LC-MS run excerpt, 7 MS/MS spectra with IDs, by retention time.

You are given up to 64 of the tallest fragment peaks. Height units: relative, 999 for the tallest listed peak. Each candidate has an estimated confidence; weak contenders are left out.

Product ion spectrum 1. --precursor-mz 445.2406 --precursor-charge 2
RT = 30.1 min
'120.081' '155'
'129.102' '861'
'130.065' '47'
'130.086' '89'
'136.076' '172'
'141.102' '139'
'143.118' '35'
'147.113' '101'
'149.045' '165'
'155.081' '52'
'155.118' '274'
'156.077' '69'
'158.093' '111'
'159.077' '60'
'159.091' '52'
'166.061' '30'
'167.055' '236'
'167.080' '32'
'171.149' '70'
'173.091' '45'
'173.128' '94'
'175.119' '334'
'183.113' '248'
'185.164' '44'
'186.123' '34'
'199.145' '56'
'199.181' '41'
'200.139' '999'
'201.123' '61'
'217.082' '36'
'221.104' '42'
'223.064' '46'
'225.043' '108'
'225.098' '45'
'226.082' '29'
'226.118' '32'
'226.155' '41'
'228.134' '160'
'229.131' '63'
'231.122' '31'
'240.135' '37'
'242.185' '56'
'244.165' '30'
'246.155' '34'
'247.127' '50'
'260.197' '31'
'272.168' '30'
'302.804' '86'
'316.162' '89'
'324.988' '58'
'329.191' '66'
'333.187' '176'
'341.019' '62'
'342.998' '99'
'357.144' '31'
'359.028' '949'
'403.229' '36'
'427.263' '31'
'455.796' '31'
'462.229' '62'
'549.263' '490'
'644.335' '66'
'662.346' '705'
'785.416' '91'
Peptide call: NIISESAR 99%
Error: +0.2 ppm | Cleavages seen: 6 of 7
Ion assignments: y1+ at 175.119, y2+ at 246.155, y3+ at 333.187, y4+ at 462.229, y5+ at 549.263, y6+ at 662.346, b2+ at 228.134, y1-NH3+ at 158.093, y2-NH3+ at 229.131, y3-NH3+ at 316.162, a2+ at 200.139

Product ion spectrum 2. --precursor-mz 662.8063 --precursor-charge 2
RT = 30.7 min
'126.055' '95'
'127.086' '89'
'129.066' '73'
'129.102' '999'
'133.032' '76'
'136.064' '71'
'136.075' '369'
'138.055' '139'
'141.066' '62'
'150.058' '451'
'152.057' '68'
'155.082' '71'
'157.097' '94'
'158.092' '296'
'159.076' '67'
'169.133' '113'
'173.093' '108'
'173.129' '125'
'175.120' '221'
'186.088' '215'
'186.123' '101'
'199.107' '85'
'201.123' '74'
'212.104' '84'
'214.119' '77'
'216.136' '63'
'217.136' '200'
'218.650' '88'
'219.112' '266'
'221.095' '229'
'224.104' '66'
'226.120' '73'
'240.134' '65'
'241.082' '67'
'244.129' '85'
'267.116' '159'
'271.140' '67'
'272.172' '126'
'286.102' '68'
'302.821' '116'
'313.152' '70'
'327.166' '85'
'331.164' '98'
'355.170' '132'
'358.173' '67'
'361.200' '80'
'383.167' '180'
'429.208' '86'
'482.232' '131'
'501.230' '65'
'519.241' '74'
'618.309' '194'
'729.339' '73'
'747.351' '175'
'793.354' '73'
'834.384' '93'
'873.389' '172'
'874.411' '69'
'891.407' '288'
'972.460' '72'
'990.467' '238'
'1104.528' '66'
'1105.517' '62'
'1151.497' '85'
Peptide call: KSDSTVESGVNAM 99%
Error: +0.3 ppm | Cleavages seen: 10 of 12
Ion assignments: y1+ at 150.058, y2+ at 221.095, b2+ at 216.136, b3+ at 331.164, b5+ at 519.241, b6+ at 618.309, b7+ at 747.351, b8+ at 834.384, b9+ at 891.407, b10+ at 990.467, b2-NH3+ at 199.107, b3-H2O+ at 313.152, b5-H2O+ at 501.230, b7-H2O+ at 729.339, b9-H2O+ at 873.389, b10-H2O+ at 972.460, int. SGV-H2O at 226.120, int. SGV at 244.129, int. GVN at 271.140, int. SGVN at 358.173

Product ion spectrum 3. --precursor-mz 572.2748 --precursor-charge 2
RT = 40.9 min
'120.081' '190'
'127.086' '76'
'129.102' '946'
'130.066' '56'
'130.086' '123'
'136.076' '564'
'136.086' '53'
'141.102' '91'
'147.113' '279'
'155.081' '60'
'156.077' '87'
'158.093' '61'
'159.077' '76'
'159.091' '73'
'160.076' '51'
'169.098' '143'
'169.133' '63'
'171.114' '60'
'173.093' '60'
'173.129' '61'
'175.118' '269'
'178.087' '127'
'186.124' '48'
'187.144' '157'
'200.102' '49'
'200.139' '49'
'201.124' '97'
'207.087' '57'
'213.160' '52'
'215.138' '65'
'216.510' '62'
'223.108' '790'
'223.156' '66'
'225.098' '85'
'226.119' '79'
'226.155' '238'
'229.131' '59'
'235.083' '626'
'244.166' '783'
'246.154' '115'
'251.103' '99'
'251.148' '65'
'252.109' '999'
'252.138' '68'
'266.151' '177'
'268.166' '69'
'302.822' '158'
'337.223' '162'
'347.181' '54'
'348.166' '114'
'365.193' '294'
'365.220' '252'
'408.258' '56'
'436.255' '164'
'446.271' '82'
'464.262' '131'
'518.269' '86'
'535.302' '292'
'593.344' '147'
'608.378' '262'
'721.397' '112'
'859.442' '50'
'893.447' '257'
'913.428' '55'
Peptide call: SYGDQFTVAR 90%
Error: -0.5 ppm | Cleavages seen: 6 of 9
Ion assignments: y1+ at 175.118, y2+ at 246.154, y4+ at 446.271, y5+ at 593.344, y6+ at 721.397, y8+ at 893.447, b2+ at 251.103, y1-NH3+ at 158.093, y2-NH3+ at 229.131, a2+ at 223.108, Imm-F at 120.081, Imm-Y at 136.076

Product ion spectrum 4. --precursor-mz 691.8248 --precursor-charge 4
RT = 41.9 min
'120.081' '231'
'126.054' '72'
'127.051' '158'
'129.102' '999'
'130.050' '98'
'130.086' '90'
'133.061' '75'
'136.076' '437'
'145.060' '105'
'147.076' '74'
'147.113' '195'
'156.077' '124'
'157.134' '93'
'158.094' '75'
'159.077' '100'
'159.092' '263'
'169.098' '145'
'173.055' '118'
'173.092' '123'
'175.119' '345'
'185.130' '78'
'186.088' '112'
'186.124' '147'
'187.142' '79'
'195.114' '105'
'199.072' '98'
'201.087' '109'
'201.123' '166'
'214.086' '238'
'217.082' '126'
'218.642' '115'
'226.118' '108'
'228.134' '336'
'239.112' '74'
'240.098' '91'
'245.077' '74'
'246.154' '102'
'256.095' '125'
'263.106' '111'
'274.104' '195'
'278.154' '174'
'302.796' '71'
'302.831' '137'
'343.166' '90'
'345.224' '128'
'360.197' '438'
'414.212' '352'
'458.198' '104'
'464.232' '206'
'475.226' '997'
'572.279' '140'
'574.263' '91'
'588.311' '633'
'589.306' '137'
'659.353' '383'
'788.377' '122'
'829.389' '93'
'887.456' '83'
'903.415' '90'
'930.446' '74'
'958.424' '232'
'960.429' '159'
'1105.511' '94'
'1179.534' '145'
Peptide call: GSEAARAGEEFGKEVNATGDEAIN(deam)NAR 90%; or GSEAARAGEEFGKEVNATGDEAINN(deam)AR 10%
The site of the modification is ambiguous.
Error: +0.2 ppm | Cleavages seen: 15 of 26
Ion assignments for the first candidate: y1+ at 175.119, y2+ at 246.154, y3+ at 360.197, y4+ at 475.226, y5+ at 588.311, y6+ at 659.353, y7+ at 788.377, y8+ at 903.415, y9+ at 960.429, b2+ at 145.060, b3+ at 274.104, b6+ at 572.279, b9+ at 829.389, b10+ at 958.424, b11+ at 1105.511, y1-NH3+ at 158.094, y3-NH3+ at 343.166, y4-NH3+ at 458.198, b2-H2O+ at 127.051, b3-H2O+ at 256.095, int. AI-CO at 157.134, int. TG at 159.077, int. GD at 173.055, int. AT at 173.092, int. AI at 185.130, int. NA at 186.088, int. GK at 186.124, int. SE-H2O at 199.072, int. EA at 201.087, int. SE at 217.082, int. DE at 245.077, int. RAGE at 414.212, Imm-F at 120.081

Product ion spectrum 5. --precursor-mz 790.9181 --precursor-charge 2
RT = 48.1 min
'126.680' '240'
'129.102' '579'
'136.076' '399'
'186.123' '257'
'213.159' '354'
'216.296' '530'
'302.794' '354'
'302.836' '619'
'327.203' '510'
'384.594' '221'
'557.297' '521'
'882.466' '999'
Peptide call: IVNVTGDPIDERGPV 85%; or something else 15%
Error: +0.7 ppm | Cleavages seen: 4 of 14
Ion assignments: y5+ at 557.297, y8+ at 882.466, b2+ at 213.159, b3+ at 327.203

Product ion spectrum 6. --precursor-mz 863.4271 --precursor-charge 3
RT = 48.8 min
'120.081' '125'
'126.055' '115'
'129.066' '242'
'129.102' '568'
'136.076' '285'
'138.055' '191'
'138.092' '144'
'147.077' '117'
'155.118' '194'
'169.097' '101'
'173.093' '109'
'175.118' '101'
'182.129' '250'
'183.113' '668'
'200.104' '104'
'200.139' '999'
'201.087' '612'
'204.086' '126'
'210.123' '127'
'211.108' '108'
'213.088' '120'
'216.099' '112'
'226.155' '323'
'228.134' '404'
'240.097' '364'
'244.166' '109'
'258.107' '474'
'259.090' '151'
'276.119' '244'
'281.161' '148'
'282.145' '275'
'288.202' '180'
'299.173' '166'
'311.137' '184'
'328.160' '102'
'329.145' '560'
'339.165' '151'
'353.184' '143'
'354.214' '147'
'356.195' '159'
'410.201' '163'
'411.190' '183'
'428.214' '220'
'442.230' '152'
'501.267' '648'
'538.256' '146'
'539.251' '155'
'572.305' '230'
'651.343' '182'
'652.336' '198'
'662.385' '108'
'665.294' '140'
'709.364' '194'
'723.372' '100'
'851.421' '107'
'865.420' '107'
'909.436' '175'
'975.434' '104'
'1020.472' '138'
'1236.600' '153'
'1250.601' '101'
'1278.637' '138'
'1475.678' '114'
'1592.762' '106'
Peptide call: QVAEQLAEQVQQAQQAEHAPKQE 90%
Error: -1.2 ppm | Cleavages seen: 9 of 22
Ion assignments: y2+ at 276.119, y4+ at 501.267, y5+ at 572.305, y6+ at 709.364, y8+ at 909.436, y11+ at 1236.600, b2+ at 228.134, b3+ at 299.173, b4+ at 428.214, y2-H2O+ at 258.107, y2-NH3+ at 259.090, y9-NH3+ at 1020.472, y13-NH3+ at 1475.678, b2-H2O+ at 210.123, b2-NH3+ at 211.108, b3-H2O+ at 281.161, b3-NH3+ at 282.145, b4-H2O+ at 410.201, b4-NH3+ at 411.190, b5-NH3+ at 539.251, b6-H2O+ at 651.343, b6-NH3+ at 652.336, b7-NH3+ at 723.372, b8-H2O+ at 851.421, a2+ at 200.139, int. AP at 169.097, int. AE-CO at 173.093, int. QA at 200.104, int. AE at 201.087, int. PK at 226.155, int. AEQ-H2O at 311.137, int. QQA at 328.160, int. AEQ at 329.145, int. PKQ at 354.214, int. QVQ at 356.195, int. AEQL at 442.230

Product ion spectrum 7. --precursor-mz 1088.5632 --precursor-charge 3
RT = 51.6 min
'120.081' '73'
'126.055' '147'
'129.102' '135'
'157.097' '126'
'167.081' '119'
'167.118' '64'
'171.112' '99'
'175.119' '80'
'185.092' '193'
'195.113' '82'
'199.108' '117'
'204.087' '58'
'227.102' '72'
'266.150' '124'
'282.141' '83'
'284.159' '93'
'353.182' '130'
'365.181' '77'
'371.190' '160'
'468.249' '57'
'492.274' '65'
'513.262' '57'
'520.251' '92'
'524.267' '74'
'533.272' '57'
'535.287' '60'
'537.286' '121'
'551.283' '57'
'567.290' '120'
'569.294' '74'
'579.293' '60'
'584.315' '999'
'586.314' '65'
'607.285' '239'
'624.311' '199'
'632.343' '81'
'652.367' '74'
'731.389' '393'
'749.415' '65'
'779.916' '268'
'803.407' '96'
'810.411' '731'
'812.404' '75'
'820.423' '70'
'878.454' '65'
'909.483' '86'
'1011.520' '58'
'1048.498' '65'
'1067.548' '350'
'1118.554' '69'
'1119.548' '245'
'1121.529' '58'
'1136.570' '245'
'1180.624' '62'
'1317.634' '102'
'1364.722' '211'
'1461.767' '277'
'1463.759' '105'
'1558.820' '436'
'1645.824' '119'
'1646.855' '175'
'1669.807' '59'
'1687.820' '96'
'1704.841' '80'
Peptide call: QASLHSPVTSGAPTPSVSPPPSIGTVPEPPQSR selected as M+1 90%
Cleavages seen: 14 of 32
Ion assignments: y1+ at 175.119, y5+ at 584.315, y7+ at 810.411, y8+ at 909.483, y10+ at 1067.548, y11+ at 1180.624, y13+ at 1364.722, y14+ at 1461.767, y14++ at 731.389, y15+ at 1558.820, y15++ at 779.916, b5+ at 537.286, b6+ at 624.311, b8+ at 820.423, b11++ at 533.272, b12+ at 1136.570, b18+ at 1704.841, y5-NH3+ at 567.290, b5-NH3+ at 520.251, b6-NH3+ at 607.285, b8-NH3+ at 803.407, b11-NH3+ at 1048.498, b11-H2O++ at 524.267, b12-H2O+ at 1118.554, b12-NH3+ at 1119.548, b14-NH3+ at 1317.634, b18-NH3+ at 1687.820, int. SP-CO at 157.097, int. SP-H2O at 167.081, int. PP-CO at 167.118, int. IG at 171.112, int. SP at 185.092, int. PP at 195.113, int. PT at 199.108, int. PE at 227.102, int. SPV-H2O at 266.150, int. SPV at 284.159, int. PSVS at 371.190, int. PSVSP at 468.249, int. PTPSVS at 569.294

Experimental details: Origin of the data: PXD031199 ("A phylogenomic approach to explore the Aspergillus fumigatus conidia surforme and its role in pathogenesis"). Proteins were subjected to digestion with trypsin. Instrument: Q Exactive HF.